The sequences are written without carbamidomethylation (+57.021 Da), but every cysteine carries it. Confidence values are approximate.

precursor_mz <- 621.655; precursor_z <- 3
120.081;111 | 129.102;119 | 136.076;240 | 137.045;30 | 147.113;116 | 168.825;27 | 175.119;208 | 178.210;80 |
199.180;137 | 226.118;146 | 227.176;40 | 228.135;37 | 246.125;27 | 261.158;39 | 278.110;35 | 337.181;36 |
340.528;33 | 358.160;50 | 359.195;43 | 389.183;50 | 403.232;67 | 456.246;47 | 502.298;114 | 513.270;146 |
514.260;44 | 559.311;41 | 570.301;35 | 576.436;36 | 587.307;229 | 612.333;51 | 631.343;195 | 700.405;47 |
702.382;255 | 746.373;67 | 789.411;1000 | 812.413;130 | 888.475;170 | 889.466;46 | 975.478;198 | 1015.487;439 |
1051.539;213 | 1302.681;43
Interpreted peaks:
  789.411 y7
  702.382 y6
  136.076 Y immonium
  587.307 b5
  1051.539 y9
  175.119 y1
  975.478 b8
  631.343 y5
  888.475 y8
  226.118 internal PQ
  812.413 b7
  502.298 y4
  403.232 y3
  358.160 internal DEI
  389.183 internal PQY
  559.311 a5
Peptide: TKDEIPQYVSAEVIDR
Assignment confidence: 99%
Formula: C81H131N21O29 | Explained intensity: 63% | From protein: UPF0389 protein CG9231-like (LOC113500740, A0A7E5W9R4) | Species: Trichoplusia ni | Neutral mass: 1861.943 Da | Residues whose order the peaks leave open: T1-I5, P6-Q7, I14-D15

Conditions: Species in the dataset: Spodoptera frugiperda and Trichoplusia ni. Conditions of this sample: strain: High Five; material: cells; extract: tryptic peptides, high pH reversed-phase prefractionated; method: MaxQuant Andromeda peak list, HCD FTMS. Protein digestion was performed with trypsin. The software merged each recognised isotope cluster into one peak at charge 1.